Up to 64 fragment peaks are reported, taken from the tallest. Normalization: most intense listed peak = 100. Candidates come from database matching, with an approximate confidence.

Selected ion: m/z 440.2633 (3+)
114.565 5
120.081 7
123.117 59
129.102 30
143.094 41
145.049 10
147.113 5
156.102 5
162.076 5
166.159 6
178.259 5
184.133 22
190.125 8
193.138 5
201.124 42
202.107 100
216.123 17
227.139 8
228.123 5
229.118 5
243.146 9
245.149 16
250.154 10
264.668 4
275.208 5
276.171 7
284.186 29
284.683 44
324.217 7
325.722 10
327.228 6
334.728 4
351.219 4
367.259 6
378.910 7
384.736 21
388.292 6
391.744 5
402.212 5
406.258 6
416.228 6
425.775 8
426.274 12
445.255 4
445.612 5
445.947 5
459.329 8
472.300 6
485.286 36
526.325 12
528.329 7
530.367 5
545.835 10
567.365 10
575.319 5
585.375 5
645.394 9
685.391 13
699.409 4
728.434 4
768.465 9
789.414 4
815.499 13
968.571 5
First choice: DLFKAVDAALKK, 99%
Elemental formula: C61H103N15O17 | Monoisotopic mass: 1317.7656 Da | Error: +1.8 ppm | Share of listed intensity explained: 20% | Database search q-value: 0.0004 | Organism: Homo sapiens | Neutral mass: 1317.768 Da
Matched peaks:
114.565 5 unassigned
120.081 7 imm(F)
123.117 59 unassigned
129.102 30 y(1)-18
143.094 41 unassigned
145.049 10 unassigned
147.113 5 y(1)
156.102 5 unassigned
162.076 5 unassigned
166.159 6 unassigned
178.259 5 unassigned
184.133 22 unassigned
190.125 8 unassigned
193.138 5 unassigned
201.124 42 a(2)
202.107 100 unassigned
216.123 17 unassigned
227.139 8 unassigned
228.123 5 unassigned
229.118 5 b(2)
243.146 9 unassigned
245.149 16 unassigned
250.154 10 unassigned
264.668 4 unassigned
275.208 5 y(2)
276.171 7 unassigned
284.186 29 unassigned
284.683 44 unassigned
324.217 7 unassigned
325.722 10 unassigned
327.228 6 unassigned
334.728 4 unassigned
351.219 4 unassigned
367.259 6 unassigned
378.910 7 unassigned
384.736 21 unassigned
388.292 6 y(3)
391.744 5 unassigned
402.212 5 unassigned
406.258 6 unassigned
416.228 6 unassigned
425.775 8 unassigned
426.274 12 unassigned
445.255 4 unassigned
445.612 5 unassigned
445.947 5 unassigned
459.329 8 y(4)
472.300 6 y(9)^2+
485.286 36 unassigned
526.325 12 unassigned
528.329 7 unassigned
530.367 5 y(5)
545.835 10 y(10)^2+
567.365 10 unassigned
575.319 5 b(5)
585.375 5 unassigned
645.394 9 y(6)
685.391 13 unassigned
699.409 4 unassigned
728.434 4 unassigned
768.465 9 unassigned
789.414 4 b(7)
815.499 13 y(8)
968.571 5 unassigned

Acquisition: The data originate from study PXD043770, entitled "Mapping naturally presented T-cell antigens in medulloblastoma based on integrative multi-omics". Organism of origin: Homo sapiens. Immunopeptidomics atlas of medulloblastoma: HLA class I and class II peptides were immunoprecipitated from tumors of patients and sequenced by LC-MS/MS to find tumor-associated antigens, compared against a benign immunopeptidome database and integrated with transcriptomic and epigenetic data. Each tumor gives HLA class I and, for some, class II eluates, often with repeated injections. Experimental condition: material: brain tumor tissue; clinical group: medulloblastoma; extract: HLA class II immunoprecipitation (Tü39 and L243). The experiment did not involve protease digestion of the sample. Spectra were acquired by HCD fragmentation; the instrument was Orbitrap Fusion Lumos.